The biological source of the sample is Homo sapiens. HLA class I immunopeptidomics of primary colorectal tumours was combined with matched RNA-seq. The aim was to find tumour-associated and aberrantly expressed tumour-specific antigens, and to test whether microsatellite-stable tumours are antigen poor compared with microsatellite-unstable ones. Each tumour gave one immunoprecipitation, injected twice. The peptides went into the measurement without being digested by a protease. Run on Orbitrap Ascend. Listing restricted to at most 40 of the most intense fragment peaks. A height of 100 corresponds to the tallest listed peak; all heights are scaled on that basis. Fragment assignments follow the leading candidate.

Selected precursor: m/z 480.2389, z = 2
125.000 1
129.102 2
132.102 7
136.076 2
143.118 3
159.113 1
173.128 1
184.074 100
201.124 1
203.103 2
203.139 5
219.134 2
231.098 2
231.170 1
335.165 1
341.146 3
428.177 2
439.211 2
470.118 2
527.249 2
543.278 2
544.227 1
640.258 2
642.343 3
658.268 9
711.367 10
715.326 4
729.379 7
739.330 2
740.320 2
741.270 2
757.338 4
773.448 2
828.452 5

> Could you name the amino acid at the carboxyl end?
Leucine or isoleucine [L/I].

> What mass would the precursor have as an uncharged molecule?
In daltons, 958.463, from (m/z − 1.00728) × 2.

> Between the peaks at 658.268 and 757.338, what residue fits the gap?
The peaks are 99.070 apart, matching valine (V) with residue mass 99.068.

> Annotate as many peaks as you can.
y1	132.102
y2	203.139
y6	642.343
y7	729.379
b2	231.098
b5	544.227
b6	658.268
b7	757.338
y7-18	711.367
b6-18	640.258
b7-18	739.330
a2	203.103
PEN internal	341.146
SPEN internal	428.177

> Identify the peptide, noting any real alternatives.
TESPENVAL
Match confidence: firm, 99%

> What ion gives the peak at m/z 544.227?
m/z 544.227 is due to b5, that is, the first 5 residues (TESPE), charge 1+.